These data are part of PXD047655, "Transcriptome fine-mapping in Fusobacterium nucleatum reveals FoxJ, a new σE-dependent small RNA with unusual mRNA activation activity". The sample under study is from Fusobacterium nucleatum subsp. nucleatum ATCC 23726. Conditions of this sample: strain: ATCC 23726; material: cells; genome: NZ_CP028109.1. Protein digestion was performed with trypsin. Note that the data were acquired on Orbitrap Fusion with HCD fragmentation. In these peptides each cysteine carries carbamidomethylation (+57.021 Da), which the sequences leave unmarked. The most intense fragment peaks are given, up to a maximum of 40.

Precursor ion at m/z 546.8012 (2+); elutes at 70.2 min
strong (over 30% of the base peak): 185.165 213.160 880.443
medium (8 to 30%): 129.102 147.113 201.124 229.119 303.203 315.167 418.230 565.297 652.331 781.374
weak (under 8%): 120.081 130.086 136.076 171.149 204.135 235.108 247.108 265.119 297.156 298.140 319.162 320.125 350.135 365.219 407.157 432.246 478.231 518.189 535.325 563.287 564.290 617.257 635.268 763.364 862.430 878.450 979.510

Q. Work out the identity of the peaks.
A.
185.165,a_2
880.443,y_8
213.160,b_2
303.203,y_3
652.331,y_6
781.374,y_7
147.113,y_1
418.230,y_4
129.102,y_1-H2O
229.119,int. VE
201.124,int. VE-CO
565.297,y_5
120.081,imm. F
979.510,y_9
763.364,y_7-H2O
407.157,int. SFDG
130.086,y_1-NH3
320.125,int. FDG
235.108,int. SF
350.135,int. SFD
862.430,y_8-H2O

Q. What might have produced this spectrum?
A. IVVESFDGVK
Confidence: 0.99
Other candidates: n/a

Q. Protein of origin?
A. FAD dependent oxidoreductase (glpO, D5RC44), residues 376 to 385.

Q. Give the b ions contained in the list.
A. b2.

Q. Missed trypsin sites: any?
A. There are none.

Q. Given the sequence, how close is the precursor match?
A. Using the theoretical m/z of 546.8004, one obtains an error of +1.4 ppm.